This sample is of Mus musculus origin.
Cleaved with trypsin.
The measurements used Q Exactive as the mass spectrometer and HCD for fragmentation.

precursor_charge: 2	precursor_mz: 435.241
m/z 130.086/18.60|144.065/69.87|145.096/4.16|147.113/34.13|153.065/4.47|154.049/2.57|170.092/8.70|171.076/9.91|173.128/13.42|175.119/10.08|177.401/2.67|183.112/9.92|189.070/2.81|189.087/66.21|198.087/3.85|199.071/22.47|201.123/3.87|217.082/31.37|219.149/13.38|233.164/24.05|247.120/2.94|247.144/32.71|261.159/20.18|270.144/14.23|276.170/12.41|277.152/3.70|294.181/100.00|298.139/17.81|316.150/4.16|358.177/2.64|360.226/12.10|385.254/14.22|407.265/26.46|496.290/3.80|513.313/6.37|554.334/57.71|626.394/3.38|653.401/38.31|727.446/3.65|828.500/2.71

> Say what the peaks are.
y(1) +K = 147.11, y(2) +F = 294.18, y(3) +I = 407.27, y(4) +F = 554.33, y(5) +V = 653.40, b(2) +DT = 217.08, b(3) +V = 316.15, y(1)-NH3 = 130.09, y(2)-H2O = 276.17, y(2)-NH3 = 277.15, b(2)-H2O = 199.07, b(3)-H2O = 298.14, a(2) = 189.09, internal TV-CO = 173.13, internal TV-H2O = 183.11, internal TV = 201.12, internal VF-CO = 219.15, internal FI-CO = 233.16, internal VF = 247.14, internal FI = 261.16, internal VFI = 360.23

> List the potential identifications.
DTVFIFK
Estimated confidence: 99%